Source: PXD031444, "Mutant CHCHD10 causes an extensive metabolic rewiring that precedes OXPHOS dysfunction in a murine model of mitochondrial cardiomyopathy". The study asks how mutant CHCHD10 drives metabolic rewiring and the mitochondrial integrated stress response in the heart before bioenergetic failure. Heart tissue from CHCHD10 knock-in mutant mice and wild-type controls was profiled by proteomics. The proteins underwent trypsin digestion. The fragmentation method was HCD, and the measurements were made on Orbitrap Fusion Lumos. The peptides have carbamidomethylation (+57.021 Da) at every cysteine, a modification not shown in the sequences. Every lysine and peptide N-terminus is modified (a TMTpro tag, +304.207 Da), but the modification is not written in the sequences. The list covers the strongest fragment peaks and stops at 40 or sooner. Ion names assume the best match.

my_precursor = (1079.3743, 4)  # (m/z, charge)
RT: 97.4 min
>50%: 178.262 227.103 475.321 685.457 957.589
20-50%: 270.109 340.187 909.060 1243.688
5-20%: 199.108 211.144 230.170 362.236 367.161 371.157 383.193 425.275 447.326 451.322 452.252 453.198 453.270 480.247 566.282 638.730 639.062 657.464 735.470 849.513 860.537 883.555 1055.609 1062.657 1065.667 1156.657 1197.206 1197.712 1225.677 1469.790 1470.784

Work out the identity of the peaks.
451.322: y1
735.470: y4
849.513: y5
860.537: y10^2
909.060: y11^2
957.589: y12^2
638.730: y12^3
1062.657: y14^2
1197.206: y17^2
362.236: b1
475.321: b2
685.457: b4
883.555: b6
1055.609: b8
1156.657: b9
1243.688: b10
1469.790: b12
1225.677: b10-18
447.326: a2
657.464: a4
199.108: int. PT
211.144: int. IP
227.103: int. PE
270.109: int. PGD
340.187: int. PEL
367.161: int. PGDP
371.157: int. PTGD
383.193: int. LPGD
453.198: int. PEPE
453.270: int. PELL
480.247: int. PGDPL
566.282: int. PEPEL
639.062: y12^3 isotope
1197.712: y17^2 isotope
1470.784: b12 isotope

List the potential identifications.
GIPLPTGDTSPEPELLPGDPLPPPKEVINGNIK
Posterior probability: 90%

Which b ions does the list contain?
b1, b2, b4, b6, b8, b9, b10 and b12.

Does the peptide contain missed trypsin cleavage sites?
1; cleavage was missed after K25.

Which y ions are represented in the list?
y1, y4, y5, y10, y11, y12, y14 and y17.

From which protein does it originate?
Eukaryotic translation initiation factor 3 subunit G (Eif3g, Q9Z1D1), residues 33 to 65.